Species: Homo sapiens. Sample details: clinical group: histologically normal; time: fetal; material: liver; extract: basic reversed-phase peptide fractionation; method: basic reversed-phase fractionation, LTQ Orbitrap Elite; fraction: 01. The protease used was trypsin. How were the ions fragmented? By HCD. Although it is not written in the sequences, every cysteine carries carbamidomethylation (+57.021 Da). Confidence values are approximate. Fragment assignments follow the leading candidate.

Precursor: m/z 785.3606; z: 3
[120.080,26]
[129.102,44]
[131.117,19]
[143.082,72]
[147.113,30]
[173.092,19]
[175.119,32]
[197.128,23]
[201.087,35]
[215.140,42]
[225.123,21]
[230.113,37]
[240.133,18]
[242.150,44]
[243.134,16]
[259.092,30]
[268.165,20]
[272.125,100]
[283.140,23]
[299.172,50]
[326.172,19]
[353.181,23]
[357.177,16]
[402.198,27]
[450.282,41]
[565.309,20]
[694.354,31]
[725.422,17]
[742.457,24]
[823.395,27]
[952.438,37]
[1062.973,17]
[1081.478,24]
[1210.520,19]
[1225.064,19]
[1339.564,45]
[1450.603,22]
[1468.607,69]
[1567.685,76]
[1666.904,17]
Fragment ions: 272.125 (b3) | 1567.685 (y12) | 143.082 (b2) | 1468.607 (y11) | 1339.564 (y10) | 129.102 (y1-18) | 215.140 (int. LT) | 450.282 (y3) | 230.113 (int. TQ) | 952.438 (y7) | 201.087 (int. AE) | 694.354 (y5) | 259.092 (int. EE) | 147.113 (y1) | 402.198 (int. TATQ) | 823.395 (y6) | 120.080 (imm(F)) | 1081.478 (y8) | 197.128 (int. LT-18) | 1450.603 (y11-18) | 225.123 (int. EL-18) | 565.309 (y4) | 173.092 (int. TA) | 1210.520 (y9) | 243.134 (int. EL) | 357.177 (int. QVE)
Interpretation: AAELTATQVEEEEEEEDFRK picked at isotope +1 [probable]
Mods: none | Molecular formula: C98H153N25O42 | Calculated mass: 2352.0605 Da | Bond coverage: 13 of 19 | Taxon: Homo sapiens | Order not shown by the fragments: L4-Q8, F18-R19